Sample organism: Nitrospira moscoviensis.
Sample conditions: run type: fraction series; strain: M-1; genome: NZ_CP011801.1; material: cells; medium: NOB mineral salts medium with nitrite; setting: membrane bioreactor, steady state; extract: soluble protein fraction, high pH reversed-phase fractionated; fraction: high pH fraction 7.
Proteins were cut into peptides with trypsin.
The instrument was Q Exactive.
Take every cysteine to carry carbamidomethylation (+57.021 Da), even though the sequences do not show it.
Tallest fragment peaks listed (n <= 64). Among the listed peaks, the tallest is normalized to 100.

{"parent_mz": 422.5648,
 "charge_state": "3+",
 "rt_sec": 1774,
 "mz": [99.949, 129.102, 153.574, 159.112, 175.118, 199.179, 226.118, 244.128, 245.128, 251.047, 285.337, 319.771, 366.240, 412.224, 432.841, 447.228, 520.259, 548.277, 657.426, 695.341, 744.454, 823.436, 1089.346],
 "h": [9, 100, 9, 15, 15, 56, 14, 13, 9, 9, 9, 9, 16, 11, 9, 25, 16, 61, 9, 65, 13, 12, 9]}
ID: IITDKFTGQSR
Assignment confidence: 99%
Chemical formula: C55H92N16O18; Error: -3.9 ppm; Intensity explained: 53%; Neutral mass: 1264.673 Da; Residues the ladder does not order: T3-D4, G8-S10
Assignments: 175.118 -> y1; 199.179 -> a2; 244.128 -> internal DK; 412.224 -> y7++; 447.228 -> y4; 520.259 -> y9++; 548.277 -> y5; 695.341 -> y6; 823.436 -> y7